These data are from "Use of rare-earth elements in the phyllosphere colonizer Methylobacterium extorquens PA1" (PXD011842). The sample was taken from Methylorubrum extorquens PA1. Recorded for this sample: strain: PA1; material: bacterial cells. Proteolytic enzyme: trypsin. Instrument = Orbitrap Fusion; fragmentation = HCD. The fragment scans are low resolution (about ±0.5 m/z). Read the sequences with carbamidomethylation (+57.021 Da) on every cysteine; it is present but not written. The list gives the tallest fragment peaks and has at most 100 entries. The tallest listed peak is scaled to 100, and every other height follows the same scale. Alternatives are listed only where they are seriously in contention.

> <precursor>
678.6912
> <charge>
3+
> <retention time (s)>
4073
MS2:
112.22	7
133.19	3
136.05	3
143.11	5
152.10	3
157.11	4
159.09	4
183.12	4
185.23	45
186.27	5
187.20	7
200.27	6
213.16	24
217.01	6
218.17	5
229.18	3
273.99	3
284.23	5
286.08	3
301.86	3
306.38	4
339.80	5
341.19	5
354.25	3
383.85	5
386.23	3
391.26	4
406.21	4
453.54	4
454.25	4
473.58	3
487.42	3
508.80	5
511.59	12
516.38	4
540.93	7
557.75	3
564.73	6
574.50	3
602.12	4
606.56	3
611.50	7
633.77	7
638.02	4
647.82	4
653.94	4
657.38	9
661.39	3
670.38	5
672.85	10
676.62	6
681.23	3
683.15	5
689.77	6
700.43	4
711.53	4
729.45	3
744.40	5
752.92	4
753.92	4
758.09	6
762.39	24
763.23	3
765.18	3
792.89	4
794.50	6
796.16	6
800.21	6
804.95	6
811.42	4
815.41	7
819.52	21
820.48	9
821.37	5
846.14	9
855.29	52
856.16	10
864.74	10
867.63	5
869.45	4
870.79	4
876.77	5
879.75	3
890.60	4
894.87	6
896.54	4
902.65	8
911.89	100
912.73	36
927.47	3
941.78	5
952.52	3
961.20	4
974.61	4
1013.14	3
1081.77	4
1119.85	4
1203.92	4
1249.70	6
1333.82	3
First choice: LVLADTATLDTLSEREMR
Confidence: 98%
PTMs: none | Formula: C85H148N24O31S | Intensity explained: 39% | Bonds covered: 7 of 17 | Protein: 3-dehydroquinate synthase (aroB, A0A1S1P817) | Location: 167-184 | Organism: Methylorubrum extorquens
Ion assignments:
185.23	a2
213.16	b2
511.59	y8 2+
672.85	precursor-H2O 3+
711.53	y12 2+
819.52	y14 2+
846.14	y15-H2O 2+
855.29	y15 2+
864.74	b16 2+
911.89	y16 2+
1249.70	y10